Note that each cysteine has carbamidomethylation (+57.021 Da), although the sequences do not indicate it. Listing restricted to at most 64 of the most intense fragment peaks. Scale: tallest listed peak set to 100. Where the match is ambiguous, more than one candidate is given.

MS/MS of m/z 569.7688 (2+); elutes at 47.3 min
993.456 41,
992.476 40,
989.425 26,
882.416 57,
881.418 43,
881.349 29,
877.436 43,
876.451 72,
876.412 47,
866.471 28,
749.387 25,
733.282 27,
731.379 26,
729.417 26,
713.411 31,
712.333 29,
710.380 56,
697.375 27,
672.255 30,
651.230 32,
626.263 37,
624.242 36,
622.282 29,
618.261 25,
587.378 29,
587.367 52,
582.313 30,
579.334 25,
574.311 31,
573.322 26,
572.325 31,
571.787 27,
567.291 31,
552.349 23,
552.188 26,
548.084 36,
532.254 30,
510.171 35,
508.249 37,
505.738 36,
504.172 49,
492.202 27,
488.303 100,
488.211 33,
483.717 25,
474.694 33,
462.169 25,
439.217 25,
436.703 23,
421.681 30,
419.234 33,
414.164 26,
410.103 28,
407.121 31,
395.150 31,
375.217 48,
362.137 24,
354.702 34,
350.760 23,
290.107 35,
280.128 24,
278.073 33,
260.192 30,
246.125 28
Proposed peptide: FDECVLDKL
Est. probability: 85%
Lower-ranked matches: anything else - 15%
Mods: only the fixed ones
Formula: C50H79N11O17S
Intensity explained: 16%
Bonds covered: 5 of 8
Specificity: one end was not made by the enzyme
Order not fixed by the main ion series: F1-D2, E3-C4, K8-L9
Peaks accounted for: 260.192 [y2 +KL] | 375.217 [y3 +D] | 488.303 [y4 +L] | 587.378 [y5 +V] | 876.451 [y7 +EC] | 651.230 [b5] | 989.425 [b8-H2O]

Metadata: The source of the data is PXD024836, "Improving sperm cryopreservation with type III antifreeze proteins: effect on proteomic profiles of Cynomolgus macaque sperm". The sample: organism: Macaca fascicularis; material: sperm. Protease used: trypsin. These spectra were measured on timsTOF Pro.